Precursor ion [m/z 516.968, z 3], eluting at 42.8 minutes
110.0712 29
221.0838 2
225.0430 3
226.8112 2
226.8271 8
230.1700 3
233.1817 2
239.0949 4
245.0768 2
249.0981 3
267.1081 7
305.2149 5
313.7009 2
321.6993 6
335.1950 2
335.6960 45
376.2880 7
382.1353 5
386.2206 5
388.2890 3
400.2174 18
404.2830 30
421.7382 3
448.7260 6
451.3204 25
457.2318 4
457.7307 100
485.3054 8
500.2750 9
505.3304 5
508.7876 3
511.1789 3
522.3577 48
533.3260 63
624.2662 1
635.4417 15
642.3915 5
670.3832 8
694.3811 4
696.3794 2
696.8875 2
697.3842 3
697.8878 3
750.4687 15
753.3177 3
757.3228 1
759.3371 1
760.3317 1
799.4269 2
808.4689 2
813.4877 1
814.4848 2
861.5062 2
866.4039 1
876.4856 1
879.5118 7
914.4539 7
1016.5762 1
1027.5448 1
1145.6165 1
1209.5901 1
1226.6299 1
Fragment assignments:
110.0712 → H immonium
245.0768 → int ED
249.0981 → int EH-18
267.1081 → int EH
305.2149 → cleaved tag
335.6960 → b3(2+)
376.2880 → a1
382.1353 → int HED
400.2174 → b4(2+)
404.2830 → b1
448.7260 → b5-18(2+)
451.3204 → y1
457.7307 → b5(2+)
500.2750 → y6-17(2+)
505.3304 → a2
508.7876 → y6(2+)
511.1789 → int EHED
522.3577 → y2
533.3260 → b2
635.4417 → y3
642.3915 → a3
670.3832 → b3
750.4687 → y4
799.4269 → b4
861.5062 → y5-18
879.5118 → y5
914.4539 → b5
1016.5762 → y6
1027.5448 → b6
1145.6165 → y7
Candidate: [TMTpro]-VEHEDIAK[TMTpro]
Probability correct: 0.99
Could also be: nothing close
Mods: a TMTpro tag on the N-terminus and a TMTpro tag on K8; Molecular formula: C56[13C]14H115N13[15N]4O21; Calculated mass: 1547.8805 Da; Explained intensity: 84%; Backbone bonds with an ion: 7 of 7; Precursor neutral mass: 1547.882 Da

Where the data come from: The peptides result from digestion with trypsin. Acquired on Orbitrap Fusion Lumos.